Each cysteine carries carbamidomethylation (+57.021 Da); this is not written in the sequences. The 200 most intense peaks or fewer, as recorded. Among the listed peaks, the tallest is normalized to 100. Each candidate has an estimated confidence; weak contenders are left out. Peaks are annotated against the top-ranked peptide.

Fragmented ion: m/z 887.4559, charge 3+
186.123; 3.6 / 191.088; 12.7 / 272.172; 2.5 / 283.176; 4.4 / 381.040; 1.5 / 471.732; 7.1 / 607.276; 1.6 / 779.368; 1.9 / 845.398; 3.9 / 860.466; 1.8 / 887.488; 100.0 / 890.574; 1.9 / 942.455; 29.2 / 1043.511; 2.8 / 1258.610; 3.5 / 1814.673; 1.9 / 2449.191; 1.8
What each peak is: y7 = 845.40 | y8 +P = 942.46 | y8^2+ = 471.73 | y9 +T = 1043.51 | y11 +SQ = 1258.61 | y14^2+ +PTT = 779.37 | b2 +GK = 186.12 | b3 +P = 283.18
Match: GKPGKPAAPTPTPTTSQTPPSEEQQK
ID confidence: fairly high, 90%
Modified residues: none
Precursor mass error: +0.2 ppm
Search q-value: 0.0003
Protein match: PP2C-family Ser/Thr phosphatase (pstP1, A0ABY3Z268)
Location: 477-502
Organism: Streptomyces rimosus
Observed mass: 2659.346 Da

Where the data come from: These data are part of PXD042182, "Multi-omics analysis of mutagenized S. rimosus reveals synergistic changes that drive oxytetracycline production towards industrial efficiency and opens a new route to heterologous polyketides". Species: Streptomyces rimosus subsp. rimosus. Recorded for this sample: material: cells. Protease used: trypsin. Measured on Q Exactive HF. Where isotope peaks gave a fragment's charge, it was converted to its singly charged m/z.